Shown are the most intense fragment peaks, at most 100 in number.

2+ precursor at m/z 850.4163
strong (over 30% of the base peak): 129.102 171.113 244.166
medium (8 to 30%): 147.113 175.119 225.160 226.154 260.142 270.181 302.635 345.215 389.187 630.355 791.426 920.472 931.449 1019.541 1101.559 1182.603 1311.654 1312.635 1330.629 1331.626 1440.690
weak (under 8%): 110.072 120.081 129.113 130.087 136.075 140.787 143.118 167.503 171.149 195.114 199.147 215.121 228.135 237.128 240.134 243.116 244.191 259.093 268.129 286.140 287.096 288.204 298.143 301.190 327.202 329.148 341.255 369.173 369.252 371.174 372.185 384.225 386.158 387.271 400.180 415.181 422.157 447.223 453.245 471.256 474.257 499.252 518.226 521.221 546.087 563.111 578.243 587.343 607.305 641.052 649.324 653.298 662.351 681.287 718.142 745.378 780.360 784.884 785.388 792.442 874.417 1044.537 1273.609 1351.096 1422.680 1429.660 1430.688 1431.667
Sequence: MKEEYVEGFLETPK 99%
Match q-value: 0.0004
Protein match: Plastid lipid-associated protein/fibrillin conserved domain-containing protein (LOC100832297, I1J335)
Species: Brachypodium distachyon
Explained peaks: 147.113 is y1 | 244.166 is y2 | 345.215 is y3 | 474.257 is y4 | 587.343 is y5 | 791.426 is y7 | 920.472 is y8 | 1019.541 is y9 | 1182.603 is y10 | 1311.654 is y11 | 1440.690 is y12 | 260.142 is b2 | 389.187 is b3 | 518.226 is b4 | 681.287 is b5 | 780.360 is b6 | 129.102 is y1-H2O | 130.087 is y1-NH3 | 226.154 is y2-H2O | 327.202 is y3-H2O | 1422.680 is y12-H2O | 243.116 is b2-NH3 | 371.174 is b3-H2O | 653.298 is a5 | 268.129 is internal-VEG-H2O | 286.140 is internal-VEG | 422.157 is internal-EEY | 447.223 is internal-EGFL | 521.221 is internal-EEYV | 120.081 is immonium F | 136.075 is immonium Y

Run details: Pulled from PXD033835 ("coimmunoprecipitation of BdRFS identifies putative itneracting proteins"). The sample derives from Brachypodium distachyon. The sample: material: leaf; health: healthy; extract: co-immunoprecipitation eluate, in-gel trypsin digest. The enzyme used for digestion was trypsin. Acquisition: HCD on Q Exactive HF.